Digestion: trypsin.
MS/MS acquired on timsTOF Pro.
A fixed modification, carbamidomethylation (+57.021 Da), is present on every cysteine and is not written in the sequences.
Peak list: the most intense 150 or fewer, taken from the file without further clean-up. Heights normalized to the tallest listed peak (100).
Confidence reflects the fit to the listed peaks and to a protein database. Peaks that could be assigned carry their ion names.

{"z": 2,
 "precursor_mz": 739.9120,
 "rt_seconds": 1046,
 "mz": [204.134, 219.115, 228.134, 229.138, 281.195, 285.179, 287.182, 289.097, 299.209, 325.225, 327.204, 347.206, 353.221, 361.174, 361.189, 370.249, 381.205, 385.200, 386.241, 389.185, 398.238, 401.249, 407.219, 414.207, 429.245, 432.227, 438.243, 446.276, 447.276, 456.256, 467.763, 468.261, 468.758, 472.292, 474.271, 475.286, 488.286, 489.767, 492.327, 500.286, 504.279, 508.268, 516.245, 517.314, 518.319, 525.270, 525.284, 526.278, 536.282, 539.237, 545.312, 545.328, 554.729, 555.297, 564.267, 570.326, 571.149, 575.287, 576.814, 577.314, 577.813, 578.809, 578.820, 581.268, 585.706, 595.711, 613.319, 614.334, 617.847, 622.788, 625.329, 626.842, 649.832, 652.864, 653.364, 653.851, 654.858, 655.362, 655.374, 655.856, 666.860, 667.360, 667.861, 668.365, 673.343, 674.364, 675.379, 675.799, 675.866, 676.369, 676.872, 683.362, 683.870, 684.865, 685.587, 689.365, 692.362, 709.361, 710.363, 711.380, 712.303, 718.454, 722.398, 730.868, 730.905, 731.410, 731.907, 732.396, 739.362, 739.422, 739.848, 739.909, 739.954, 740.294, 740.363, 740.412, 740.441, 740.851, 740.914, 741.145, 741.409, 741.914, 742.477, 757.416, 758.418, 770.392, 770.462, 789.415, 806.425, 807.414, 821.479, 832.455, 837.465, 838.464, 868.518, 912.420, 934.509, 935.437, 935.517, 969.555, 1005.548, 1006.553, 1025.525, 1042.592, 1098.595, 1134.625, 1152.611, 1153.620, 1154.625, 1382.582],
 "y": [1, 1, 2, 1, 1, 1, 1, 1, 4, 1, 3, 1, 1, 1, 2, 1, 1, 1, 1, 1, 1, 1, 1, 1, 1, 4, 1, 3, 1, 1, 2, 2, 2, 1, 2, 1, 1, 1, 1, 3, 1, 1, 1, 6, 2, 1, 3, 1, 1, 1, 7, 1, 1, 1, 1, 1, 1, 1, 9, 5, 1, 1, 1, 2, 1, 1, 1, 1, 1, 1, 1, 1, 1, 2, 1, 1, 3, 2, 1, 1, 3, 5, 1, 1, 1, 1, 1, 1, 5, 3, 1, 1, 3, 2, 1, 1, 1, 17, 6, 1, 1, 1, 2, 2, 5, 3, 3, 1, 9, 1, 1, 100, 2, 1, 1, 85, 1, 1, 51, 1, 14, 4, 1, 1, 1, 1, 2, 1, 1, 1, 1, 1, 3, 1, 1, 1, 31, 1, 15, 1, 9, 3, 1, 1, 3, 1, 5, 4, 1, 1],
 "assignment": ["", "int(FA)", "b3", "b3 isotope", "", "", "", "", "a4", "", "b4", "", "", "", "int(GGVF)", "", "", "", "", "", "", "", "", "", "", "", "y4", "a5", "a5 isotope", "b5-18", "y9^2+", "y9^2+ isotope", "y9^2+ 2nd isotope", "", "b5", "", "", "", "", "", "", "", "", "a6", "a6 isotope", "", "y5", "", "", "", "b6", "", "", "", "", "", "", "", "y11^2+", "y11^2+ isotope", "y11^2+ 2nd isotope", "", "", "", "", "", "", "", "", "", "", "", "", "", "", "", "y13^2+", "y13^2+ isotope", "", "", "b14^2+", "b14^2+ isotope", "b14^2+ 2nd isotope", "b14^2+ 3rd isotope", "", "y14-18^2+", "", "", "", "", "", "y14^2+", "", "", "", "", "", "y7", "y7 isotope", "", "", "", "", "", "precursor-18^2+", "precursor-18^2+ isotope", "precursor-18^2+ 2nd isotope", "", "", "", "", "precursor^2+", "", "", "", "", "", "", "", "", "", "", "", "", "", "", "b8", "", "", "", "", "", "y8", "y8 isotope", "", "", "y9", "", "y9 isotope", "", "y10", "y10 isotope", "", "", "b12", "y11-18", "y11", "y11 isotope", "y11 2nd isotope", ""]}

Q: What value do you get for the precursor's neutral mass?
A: Take the m/z, subtract 1.00728, multiply what remains by 2, and you get 1477.809 Da.

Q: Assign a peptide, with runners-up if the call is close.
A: LGGVFAPKPSSGPHK 0.99

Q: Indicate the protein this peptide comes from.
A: 40S ribosomal protein S4 (EDS130_LOCUS2828, A0A813Q3K1, Adineta ricciae), residues 24 to 38; number of other genes with the same peptide: 1.

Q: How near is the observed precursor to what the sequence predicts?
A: Since the calculated m/z is 739.9094, the error works out to +3.6 ppm.

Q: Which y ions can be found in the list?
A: y4, y5, y7, y8, y9, y10, y11, y13 and y14.

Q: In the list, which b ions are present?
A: b3, b4, b5, b6, b8, b12 and b14.